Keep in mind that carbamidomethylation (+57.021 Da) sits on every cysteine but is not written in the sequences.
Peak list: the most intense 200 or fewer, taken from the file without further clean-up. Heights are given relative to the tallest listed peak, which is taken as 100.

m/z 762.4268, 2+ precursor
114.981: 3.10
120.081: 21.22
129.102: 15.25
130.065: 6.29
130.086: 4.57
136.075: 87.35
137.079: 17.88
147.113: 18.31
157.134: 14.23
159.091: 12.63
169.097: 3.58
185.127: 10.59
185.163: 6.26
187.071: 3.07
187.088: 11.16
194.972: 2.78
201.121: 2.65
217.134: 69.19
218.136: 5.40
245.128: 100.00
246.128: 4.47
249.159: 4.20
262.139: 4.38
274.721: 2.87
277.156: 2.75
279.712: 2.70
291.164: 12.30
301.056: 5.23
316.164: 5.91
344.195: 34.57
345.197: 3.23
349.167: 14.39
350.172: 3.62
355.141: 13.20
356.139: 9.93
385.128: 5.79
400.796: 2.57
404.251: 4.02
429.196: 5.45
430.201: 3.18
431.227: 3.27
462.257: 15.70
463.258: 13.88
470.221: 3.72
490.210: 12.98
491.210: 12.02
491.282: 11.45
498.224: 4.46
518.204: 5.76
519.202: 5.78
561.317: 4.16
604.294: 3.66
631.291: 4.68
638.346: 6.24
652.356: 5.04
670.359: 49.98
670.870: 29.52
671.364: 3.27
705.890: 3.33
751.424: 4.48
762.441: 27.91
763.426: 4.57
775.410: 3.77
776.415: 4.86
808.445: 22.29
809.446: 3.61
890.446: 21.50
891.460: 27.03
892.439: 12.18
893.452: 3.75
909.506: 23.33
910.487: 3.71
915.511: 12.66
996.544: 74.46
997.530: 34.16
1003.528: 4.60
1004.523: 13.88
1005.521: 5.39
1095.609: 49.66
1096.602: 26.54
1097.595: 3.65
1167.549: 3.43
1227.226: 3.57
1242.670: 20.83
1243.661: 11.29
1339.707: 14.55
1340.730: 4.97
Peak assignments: 147.113 = y1 | 291.164 = y3 | 404.251 = y4 | 491.282 = y5 | 638.346 = y6 | 751.424 = y7 | 808.445 = y8 | 909.506 = y9 | 996.544 = y10 | 1095.609 = y11 | 1242.670 = y12 | 1339.707 = y13 | 670.359 = y13²⁺ | 705.890 = y14²⁺ | 185.127 = b2 | 129.102 = y1-H2O | 130.086 = y1-NH3 | 157.134 = a2 | 316.164 = int. APF | 344.195 = int. PFV | 431.227 = int. PFVS | 120.081 = imm(F) | 345.197 = int. PFV isotope | 809.446 = y8 isotope
Proposed sequence: IAPFVSTGLFSLSGK
Est. probability: 99%
Other contenders: none close
Modified residues: none; Elemental formula: C72H114N16O20; Bonds covered: 13 of 14; Protein match: Coproporphyrinogen III oxidase (cgoX, P32397); Location: 118-132; Organism: Bacillus subtilis; Precursor neutral mass: 1522.839 Da

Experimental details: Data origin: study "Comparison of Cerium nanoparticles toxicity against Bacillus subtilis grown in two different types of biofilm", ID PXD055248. The origin of the sample is Bacillus subtilis. Cell pellets lysed in urea/CTAB buffer, proteins embedded in photopolymerised polyacrylamide plugs, reduced, alkylated, in-gel trypsin digestion; nanoLC C18 (nanoACQUITY) coupled to Q Exactive Plus, positive mode, top-10 data-dependent HCD. Recorded for this sample: strain: NCIB3610. Peptides were produced with trypsin as the protease.